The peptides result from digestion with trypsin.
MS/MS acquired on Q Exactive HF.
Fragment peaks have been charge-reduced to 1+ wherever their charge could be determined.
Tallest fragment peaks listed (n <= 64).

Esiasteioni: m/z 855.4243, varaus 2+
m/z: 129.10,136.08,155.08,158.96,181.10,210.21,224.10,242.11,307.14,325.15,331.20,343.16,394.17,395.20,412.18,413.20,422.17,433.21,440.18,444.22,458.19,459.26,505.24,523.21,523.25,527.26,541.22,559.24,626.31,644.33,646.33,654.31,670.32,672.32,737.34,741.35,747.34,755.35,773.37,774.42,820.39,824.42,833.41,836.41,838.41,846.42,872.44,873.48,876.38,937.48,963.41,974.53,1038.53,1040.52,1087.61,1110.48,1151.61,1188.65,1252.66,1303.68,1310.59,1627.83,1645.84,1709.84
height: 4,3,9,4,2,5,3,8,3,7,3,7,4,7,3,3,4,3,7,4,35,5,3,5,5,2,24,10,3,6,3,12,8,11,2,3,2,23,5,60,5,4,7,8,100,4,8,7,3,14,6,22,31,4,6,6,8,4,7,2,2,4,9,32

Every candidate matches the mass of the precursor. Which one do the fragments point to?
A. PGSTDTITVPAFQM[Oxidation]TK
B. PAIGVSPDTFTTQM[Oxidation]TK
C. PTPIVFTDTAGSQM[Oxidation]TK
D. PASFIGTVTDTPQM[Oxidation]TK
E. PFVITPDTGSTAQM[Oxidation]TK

Which one? A, PGSTDTITVPAFQM[Oxidation]TK. b and y ions matched in the spectrum: 17 for A, 3 for B, 2 for C, 2 for D and 2 for E.

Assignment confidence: 99%
Fragment annotation: 129.10 y1-H2O, 155.08 b2, 224.10 b3-H2O, 242.11 b3, 325.15 b4-H2O, 331.20 y3-CH4SO, 343.16 b4, 395.20 y3, 440.18 b5-H2O, 444.22 internal-PAFQ, 458.19 b5, 459.26 y4-CH4SO, 505.24 y4-H2O, 523.25 y4, 541.22 b6-H2O, 559.24 b6, 644.33 a7, 654.31 b7-H2O, 670.32 y5, 672.32 b7, 755.35 b8-H2O, 773.37 b8, 774.42 y7-CH4SO, 820.39 y7-H2O, 838.41 y7, 846.42 p-H2O++, 872.44 b9, 873.48 y8-CH4SO, 937.48 y8, 974.53 y9-CH4SO, 1038.53 y9, 1040.52 b11, 1087.61 y10-CH4SO, 1151.61 y10, 1188.65 y11-CH4SO, 1252.66 y11, 1709.84 p